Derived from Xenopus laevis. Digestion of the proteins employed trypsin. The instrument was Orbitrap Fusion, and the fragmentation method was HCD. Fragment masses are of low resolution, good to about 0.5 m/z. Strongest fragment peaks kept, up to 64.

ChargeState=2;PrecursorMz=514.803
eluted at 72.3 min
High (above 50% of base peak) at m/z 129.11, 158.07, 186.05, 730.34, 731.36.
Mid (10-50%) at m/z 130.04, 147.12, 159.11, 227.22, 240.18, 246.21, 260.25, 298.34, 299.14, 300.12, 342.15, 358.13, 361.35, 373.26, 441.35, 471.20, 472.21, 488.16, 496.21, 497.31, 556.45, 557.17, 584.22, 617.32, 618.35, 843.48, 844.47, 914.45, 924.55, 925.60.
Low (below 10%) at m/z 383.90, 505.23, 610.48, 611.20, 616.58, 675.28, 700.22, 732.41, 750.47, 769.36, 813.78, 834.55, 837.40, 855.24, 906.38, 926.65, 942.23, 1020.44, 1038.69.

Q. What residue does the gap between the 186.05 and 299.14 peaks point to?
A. Observed 113.09, residue mass 113.08, matched to leucine or isoleucine (L/I).

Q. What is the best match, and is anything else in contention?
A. NAILEDLLK 99%

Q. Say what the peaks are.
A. [(730.34, "y6+"), (158.07, "a2+"), (186.05, "b2+"), (129.11, "y1-H2O+"), (731.36, "y6+ 13C"), (843.48, "y7+"), (617.32, "y5+"), (471.20, "y4-NH3+"), (299.14, "b3+"), (260.25, "y2+"), (373.26, "y3+"), (488.16, "y4+"), (147.12, "y1+"), (914.45, "y8+"), (618.35, "y5+ 13C"), (769.36, "b7+")]

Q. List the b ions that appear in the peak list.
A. b2, b3 and b7.